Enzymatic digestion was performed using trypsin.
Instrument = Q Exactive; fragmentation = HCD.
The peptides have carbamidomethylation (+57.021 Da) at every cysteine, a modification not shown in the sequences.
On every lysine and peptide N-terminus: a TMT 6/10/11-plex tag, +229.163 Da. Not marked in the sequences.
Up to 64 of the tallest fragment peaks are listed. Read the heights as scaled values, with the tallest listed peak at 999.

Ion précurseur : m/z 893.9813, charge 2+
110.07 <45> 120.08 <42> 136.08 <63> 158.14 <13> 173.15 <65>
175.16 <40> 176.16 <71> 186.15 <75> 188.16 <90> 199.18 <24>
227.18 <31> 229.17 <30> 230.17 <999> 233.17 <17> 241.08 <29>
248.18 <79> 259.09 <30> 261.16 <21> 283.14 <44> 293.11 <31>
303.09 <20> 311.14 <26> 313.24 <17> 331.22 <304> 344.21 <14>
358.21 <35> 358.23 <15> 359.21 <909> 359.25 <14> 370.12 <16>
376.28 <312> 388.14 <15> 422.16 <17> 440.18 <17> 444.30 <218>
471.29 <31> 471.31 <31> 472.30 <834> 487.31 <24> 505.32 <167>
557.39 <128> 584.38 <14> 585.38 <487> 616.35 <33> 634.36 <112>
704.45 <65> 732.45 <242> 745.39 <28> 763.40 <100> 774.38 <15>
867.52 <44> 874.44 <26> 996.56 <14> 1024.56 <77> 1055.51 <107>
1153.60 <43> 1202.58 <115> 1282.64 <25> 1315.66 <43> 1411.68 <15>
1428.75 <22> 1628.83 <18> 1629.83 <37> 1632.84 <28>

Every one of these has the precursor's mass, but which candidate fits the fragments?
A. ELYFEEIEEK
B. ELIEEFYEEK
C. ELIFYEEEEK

ELIFYEEEEK, choice C.

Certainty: 99%
Marked peaks: {"y1": 376.28, "y2": 505.32, "y3": 634.36, "y4": 763.40, "y6": 1055.51, "y7": 1202.58, "y8": 1315.66, "y9": 1428.75, "b1": 359.21, "b2": 472.30, "b3": 585.38, "b4": 732.45, "b6": 1024.56, "b7": 1153.60, "b8": 1282.64, "b9": 1411.68, "y1-NH3": 359.25, "y2-H2O": 487.31, "y3-H2O": 616.35, "y4-H2O": 745.39, "y5-H2O": 874.44, "a1": 331.22, "a2": 444.30, "a3": 557.39, "a4": 704.45, "a6": 996.56, "internal LI-CO": 199.18, "internal LI": 227.18, "internal IF-CO": 233.17, "internal EE-H2O": 241.08, "internal EE": 259.09, "internal IF": 261.16, "internal FY-CO": 283.14, "internal YE": 293.11, "internal FY": 311.14, "internal EEE-H2O": 370.12, "internal EEE": 388.14, "internal YEE": 422.16, "internal FYE": 440.18, "immonium F": 120.08, "immonium Y": 136.08, "tag ion": 230.17}